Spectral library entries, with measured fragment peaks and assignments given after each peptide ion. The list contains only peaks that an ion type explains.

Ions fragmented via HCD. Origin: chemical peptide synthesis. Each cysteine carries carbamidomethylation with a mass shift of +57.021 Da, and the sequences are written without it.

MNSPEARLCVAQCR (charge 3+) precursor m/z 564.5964
104.053|2 (imm. M)
175.119|1 (y1)
202.082|3 (internal NS)
218.095|2 (a2)
229.064|7 (b2-NH3)
246.090|27 (b2)
315.112|2 (b3-H2O)
316.095|2 (b3-NH3)
333.122|12 (b3)
453.892|13 (y11+++)
463.210|2 (y3)
482.902|7 (y12+++)
531.768|3 (y8++)
534.244|6 (y4)
558.596|10 (prec-H2O+++)
558.924|15 (prec-NH3+++)
567.286|15 (y9++)
622.802|1 (y10-H2O++)
631.807|11 (y10++)
679.326|1 (b12++)
680.334|100 (y11++)
714.845|7 (y12-H2O++)
723.850|95 (y12++)
771.863|4 (y13-H2O++)
772.361|12 (y13-NH3++)
780.871|50 (y13++)
793.349|2 (y6)
Chance of being right: 99%